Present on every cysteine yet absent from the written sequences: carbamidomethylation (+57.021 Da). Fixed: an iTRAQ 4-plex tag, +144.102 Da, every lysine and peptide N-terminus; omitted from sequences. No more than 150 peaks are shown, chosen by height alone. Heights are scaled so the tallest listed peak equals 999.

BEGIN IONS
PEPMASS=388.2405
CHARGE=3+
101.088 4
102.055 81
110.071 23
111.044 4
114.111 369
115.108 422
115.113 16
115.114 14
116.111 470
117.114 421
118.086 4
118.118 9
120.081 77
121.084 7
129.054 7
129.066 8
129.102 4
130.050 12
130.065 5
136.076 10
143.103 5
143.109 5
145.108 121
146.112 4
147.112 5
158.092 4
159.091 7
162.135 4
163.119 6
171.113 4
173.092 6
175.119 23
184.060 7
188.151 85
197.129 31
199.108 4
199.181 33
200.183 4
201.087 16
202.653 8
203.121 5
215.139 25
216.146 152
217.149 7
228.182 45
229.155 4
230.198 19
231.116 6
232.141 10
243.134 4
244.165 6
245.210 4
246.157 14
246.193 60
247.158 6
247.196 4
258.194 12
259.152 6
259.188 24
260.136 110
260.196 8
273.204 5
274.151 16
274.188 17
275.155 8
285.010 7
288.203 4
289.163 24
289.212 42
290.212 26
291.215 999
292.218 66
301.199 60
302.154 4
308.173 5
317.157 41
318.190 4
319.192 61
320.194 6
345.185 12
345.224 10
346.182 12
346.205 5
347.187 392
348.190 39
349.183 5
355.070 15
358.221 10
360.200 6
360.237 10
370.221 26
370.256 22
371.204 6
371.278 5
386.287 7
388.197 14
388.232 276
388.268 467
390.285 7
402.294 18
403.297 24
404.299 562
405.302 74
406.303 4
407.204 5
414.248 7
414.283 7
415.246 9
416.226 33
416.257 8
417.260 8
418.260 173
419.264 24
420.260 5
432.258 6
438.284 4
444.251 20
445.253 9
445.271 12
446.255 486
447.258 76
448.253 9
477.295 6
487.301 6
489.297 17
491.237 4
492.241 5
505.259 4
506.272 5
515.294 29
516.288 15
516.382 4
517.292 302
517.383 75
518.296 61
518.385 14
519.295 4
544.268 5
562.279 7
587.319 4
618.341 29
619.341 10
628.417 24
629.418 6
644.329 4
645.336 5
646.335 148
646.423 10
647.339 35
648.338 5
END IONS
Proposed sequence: AMVAEIIK
Estimated probability: 99%
Modifications: only the fixed ones | Elemental formula: C47[13C]6H95N11[15N]2O13S | Monoisotopic mass: 1161.7035 Da | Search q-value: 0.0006 | From protein: L-lactate dehydrogenase (Ldhal6b, Q8BVP2) | Protein positions: 169-176 | Observed mass: 1161.700 Da | Residues whose order the peaks leave open: none
Fragment annotation:
y1 291.215
y2 404.299
y2++ 202.653
y3 517.383
y4 646.423
b1 216.146
b2 347.187
b3 446.255
b4 517.292
b5 646.335
y1-H2O 273.204
y1-NH3 274.188
y2-H2O 386.287
y4-H2O 628.417
a1 188.151
a2 319.192
a3 418.260
a4 489.297
a5 618.341
VA internal 171.113
AE-CO internal 173.092
AE internal 201.087
MV-CO internal 203.121
EI-CO internal 215.139
MV internal 231.116
EI internal 243.134
MVA internal 302.154
imm(E) 102.055
tag ion 145.108
tag reporter 114.111
tag reporter 115.108
tag reporter 115.113
tag reporter 115.114
tag reporter 116.111
tag reporter 117.114
tag reporter iso1 118.118
tag ion iso1 146.112
b1 iso1 217.149
y1 iso1 292.218
a2 iso1 320.194
b2 iso1 348.190
y2 iso1 405.302
y2 iso2 406.303
a3 iso1 419.264
b3 iso1 447.258
b4 iso1 518.296
y3 iso1 518.385
b4 iso2 519.295
a5 iso1 619.341
y4-H2O iso1 629.418
b5 iso1 647.339
b5 iso2 648.338

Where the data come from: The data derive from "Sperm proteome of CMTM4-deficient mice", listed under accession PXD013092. Organism: Mus musculus. Experimental condition: material: sperm; itraq mix: Cmtm4 knockout and wild type. The digest was prepared with trypsin. The instrument in this experiment was Q Exactive.